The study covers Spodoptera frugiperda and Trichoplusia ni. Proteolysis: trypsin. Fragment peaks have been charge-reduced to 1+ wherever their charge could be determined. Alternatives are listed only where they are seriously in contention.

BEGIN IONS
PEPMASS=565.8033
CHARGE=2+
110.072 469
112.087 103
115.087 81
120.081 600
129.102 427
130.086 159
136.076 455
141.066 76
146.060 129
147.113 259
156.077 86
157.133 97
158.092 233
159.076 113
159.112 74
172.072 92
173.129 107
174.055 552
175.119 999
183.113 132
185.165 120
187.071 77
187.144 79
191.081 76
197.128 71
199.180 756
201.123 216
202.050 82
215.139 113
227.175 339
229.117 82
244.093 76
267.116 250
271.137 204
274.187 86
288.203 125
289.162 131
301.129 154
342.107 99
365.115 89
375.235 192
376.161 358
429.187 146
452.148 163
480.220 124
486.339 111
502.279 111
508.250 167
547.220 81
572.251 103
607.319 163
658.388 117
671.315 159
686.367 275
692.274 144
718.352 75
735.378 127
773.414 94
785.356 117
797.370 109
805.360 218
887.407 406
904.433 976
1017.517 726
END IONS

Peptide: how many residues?
The peptide is 9 residues long.

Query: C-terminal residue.
Arginine, i.e. R.

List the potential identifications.
ILVLC[+57.0215]QDNR (secure, 99%)

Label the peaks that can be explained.
| m/z | ion |
|---|---|
| 112.087 | imm R-NH3 |
| 158.092 | y1-NH3 |
| 175.119 | y1 |
| 199.180 | a2 |
| 227.175 | b2 |
| 289.162 | y2 |
| 692.274 | y5 |
| 805.360 | y6 |
| 887.407 | y7-NH3 |
| 904.433 | y7 |
| 1017.517 | y8 |

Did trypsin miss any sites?
None were missed.

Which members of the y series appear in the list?
y1, y2, y5, y6, y7 and y8.

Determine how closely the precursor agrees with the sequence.
The error is +0.6 ppm relative to the theoretical m/z of 565.8030.

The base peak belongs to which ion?
m/z 175.119 = y1; the last residue (R), charge 1+.